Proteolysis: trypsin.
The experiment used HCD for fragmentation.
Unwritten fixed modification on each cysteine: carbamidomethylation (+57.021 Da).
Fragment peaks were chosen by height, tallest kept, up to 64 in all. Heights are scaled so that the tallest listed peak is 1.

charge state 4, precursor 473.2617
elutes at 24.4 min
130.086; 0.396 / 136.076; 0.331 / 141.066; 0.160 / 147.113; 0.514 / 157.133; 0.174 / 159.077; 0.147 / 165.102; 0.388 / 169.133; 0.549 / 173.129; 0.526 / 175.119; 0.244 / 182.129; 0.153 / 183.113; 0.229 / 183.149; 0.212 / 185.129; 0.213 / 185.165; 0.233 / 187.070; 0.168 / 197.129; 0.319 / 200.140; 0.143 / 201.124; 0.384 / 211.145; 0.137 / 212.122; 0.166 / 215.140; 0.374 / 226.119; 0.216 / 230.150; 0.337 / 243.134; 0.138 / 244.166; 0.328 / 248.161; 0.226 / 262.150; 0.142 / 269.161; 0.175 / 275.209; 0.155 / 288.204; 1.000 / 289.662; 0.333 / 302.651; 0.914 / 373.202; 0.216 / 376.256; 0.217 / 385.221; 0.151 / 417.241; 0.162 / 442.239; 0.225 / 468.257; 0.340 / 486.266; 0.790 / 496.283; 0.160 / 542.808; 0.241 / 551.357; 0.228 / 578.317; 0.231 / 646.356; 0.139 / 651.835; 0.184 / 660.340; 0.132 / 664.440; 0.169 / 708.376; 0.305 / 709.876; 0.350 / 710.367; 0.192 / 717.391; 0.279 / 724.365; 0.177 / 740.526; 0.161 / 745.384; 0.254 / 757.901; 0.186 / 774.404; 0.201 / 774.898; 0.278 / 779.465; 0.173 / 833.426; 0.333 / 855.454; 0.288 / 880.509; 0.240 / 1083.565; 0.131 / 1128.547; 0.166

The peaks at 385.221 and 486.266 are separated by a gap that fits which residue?
The two peaks differ by 101.045; this matches threonine (T), residue mass 101.048.

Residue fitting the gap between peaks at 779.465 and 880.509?
The gap is 101.044, which matches threonine (T), residue mass 101.048.

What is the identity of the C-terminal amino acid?
The residue is lysine (K).

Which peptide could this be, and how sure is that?
KQAGTPLADQTDIYLKK [90%]

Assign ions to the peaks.
147.113	y1
275.209	y2
551.357	y4
664.440	y5
779.465	y6
880.509	y7
385.221	b4
486.266	b5
130.086	y1-NH3
496.283	y8-NH3²⁺
468.257	b5-H2O
136.076	immonium Y